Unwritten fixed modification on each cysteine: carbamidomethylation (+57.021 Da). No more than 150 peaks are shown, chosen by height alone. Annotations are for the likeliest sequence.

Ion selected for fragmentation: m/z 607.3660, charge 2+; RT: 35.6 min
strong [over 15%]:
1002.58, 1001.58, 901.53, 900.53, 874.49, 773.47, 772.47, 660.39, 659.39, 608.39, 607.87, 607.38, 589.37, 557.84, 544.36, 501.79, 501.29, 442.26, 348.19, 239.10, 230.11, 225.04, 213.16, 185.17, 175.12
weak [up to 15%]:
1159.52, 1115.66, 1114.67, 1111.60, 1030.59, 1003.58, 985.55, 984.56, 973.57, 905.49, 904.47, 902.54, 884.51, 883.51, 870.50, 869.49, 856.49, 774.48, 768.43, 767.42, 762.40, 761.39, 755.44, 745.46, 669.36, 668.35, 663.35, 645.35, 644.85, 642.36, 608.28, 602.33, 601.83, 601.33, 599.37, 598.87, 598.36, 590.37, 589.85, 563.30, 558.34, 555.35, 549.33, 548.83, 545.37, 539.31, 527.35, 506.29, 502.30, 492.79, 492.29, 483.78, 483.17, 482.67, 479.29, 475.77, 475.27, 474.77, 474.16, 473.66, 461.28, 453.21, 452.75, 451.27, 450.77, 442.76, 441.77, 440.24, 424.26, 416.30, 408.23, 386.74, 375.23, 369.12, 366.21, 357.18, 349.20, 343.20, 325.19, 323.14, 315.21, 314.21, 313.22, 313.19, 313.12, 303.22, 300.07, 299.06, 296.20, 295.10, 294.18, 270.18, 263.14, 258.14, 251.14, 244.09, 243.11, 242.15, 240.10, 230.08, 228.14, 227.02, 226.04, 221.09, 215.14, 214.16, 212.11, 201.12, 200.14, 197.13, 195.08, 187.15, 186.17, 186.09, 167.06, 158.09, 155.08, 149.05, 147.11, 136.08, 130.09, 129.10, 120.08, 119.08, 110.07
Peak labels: 158.09 (y1-NH3); 175.12 (y1); 185.17 (a2); 186.17 (a2 M+1); 187.15 (internal LT-CO); 197.13 (internal LT-H2O); 212.11 (internal TQ-H2O); 213.16 (b2); 214.16 (b2 M+1); 215.14 (internal LT); 230.11 (internal TQ); 242.15 (internal QI); 244.09 (internal DQ); 296.20 (b3-H2O); 303.22 (y2); 314.21 (b3); 315.21 (b3 M+1); 325.19 (internal LTQ-H2O); 343.20 (internal LTQ); 357.18 (internal QID); 386.74 (y6++); 416.30 (y3); 424.26 (b4-H2O); 441.77 (y7-H2O++); 450.77 (y7++); 451.27 (y7++ M+1); 492.29 (y8-H2O++); 492.79 (y8-H2O++ M+1); 501.29 (y8++); 501.79 (y8++ M+1); 502.30 (y8++ M+2); 527.35 (a5); 544.36 (y4); 548.83 (y9-H2O++); 549.33 (y9-H2O++ M+1); 555.35 (b5); 557.84 (y9++); 558.34 (y9++ M+1); 598.36 (precursor-H2O++); 598.87 (precursor-H2O++ M+1); 599.37 (precursor-H2O++ M+2); 642.36 (y5-NH3); 659.39 (y5); 660.39 (y5 M+1); 755.44 (y6-NH3); 772.47 (y6); 773.47 (y6 M+1); 883.51 (y7-NH3); 884.51 (y7-NH3 M+1); 900.53 (y7); 901.53 (y7 M+1); 902.54 (y7 M+2); 984.56 (y8-NH3); 1001.58 (y8); 1002.58 (y8 M+1); 1003.58 (y8 M+2); 1114.67 (y9)
Best candidate: VLTQIDQIKR
Estimated probability: 99%
Also possible: none close
Modifications: none
Matched intensity: 54%
Cleavages seen: 9 of 9
Precursor neutral mass: 1212.717 Da
Residues whose order the peaks leave open: none

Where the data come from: Sample organism: Homo sapiens. Peptides were fragmented with HCD.